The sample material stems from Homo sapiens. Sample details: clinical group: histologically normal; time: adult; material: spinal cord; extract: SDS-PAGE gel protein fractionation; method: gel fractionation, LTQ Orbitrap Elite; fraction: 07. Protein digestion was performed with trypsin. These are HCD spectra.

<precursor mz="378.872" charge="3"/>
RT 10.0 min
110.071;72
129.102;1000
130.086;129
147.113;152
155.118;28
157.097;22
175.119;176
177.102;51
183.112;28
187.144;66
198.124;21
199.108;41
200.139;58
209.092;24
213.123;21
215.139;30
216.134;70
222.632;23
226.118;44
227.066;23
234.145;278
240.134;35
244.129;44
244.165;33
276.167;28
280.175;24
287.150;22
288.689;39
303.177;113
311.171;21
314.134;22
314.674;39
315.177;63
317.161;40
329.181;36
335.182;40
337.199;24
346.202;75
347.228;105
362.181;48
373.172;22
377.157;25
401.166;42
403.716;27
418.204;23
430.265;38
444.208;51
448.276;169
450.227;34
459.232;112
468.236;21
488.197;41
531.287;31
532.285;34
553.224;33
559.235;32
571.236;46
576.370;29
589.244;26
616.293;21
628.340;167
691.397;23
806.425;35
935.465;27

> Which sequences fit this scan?
AKEDDKTLSK (0.99)

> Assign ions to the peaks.
  147.113 y1
  234.145 y2
  347.228 y3
  448.276 y4
  576.370 y5
  288.689 y5 2+
  691.397 y6
  346.202 y6 2+
  806.425 y7
  403.716 y7 2+
  935.465 y8
  468.236 y8 2+
  532.285 y9 2+
  200.139 b2
  329.181 b3
  444.208 b4
  559.235 b5
  129.102 y1-H2O
  130.086 y1-NH3
  216.134 y2-H2O
  430.265 y4-H2O
  280.175 y5-NH3 2+
  337.199 y6-H2O 2+
  459.232 y8-H2O 2+
  183.112 b2-NH3
  311.171 b3-H2O
  373.172 int(KED)
  488.197 int(KEDD)

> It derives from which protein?
Neurofilament heavy polypeptide (NEFH, P12036), residues 975 to 984.